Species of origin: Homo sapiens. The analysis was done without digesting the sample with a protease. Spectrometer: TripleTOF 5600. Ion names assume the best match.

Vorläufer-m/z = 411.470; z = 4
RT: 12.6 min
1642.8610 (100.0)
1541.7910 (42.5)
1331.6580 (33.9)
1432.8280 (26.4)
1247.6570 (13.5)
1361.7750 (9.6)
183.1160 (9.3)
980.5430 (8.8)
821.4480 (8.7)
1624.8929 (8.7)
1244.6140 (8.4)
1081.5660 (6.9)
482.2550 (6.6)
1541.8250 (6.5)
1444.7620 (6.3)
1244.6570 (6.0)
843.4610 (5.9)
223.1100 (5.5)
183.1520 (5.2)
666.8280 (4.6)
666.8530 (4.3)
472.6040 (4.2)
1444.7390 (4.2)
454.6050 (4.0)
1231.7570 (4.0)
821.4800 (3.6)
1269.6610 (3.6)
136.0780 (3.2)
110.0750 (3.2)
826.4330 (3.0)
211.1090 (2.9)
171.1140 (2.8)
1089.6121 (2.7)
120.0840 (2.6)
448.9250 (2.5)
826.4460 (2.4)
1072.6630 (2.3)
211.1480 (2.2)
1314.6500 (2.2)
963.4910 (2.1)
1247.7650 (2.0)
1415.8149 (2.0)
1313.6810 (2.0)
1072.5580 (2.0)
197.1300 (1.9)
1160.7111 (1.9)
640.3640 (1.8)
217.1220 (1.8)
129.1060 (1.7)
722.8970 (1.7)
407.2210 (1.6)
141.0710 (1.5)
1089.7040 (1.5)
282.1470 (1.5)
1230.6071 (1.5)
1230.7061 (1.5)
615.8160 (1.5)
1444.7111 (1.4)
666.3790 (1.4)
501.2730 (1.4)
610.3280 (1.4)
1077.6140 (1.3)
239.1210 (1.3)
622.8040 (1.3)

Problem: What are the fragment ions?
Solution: 136.0780 [Y immonium], 171.1140 [a2], 217.1220 [y2], 407.2210 [parent-NH3++++], 482.2550 [y12+++], 501.2730 [y5], 622.8040 [y10++], 640.3640 [y6-NH3], 722.8970 [y12++], 826.4330 [y7-NH3], 843.4610 [y7], 963.4910 [y8-NH3], 980.5430 [y8], 1081.5660 [y9], 1244.6140 [y10], 1313.6810 [y11-H2O], 1314.6500 [y11-NH3], 1331.6580 [y11], 1444.7390 [y12], 1541.7910 [y13], 1642.8610 [parent]

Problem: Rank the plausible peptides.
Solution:
- TPLSYTHWRAGRPT: very strong

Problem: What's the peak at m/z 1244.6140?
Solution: At m/z 1244.6140 the ion is y10, which denotes the last 10 residues (YTHWRAGRPT), charge 1+.

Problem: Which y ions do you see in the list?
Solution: y2, y5, y7, y8, y9, y10, y11, y12 and y13.

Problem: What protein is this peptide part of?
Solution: Lymphocyte antigen 75 (LY75, O60449), residues 1329 to 1342.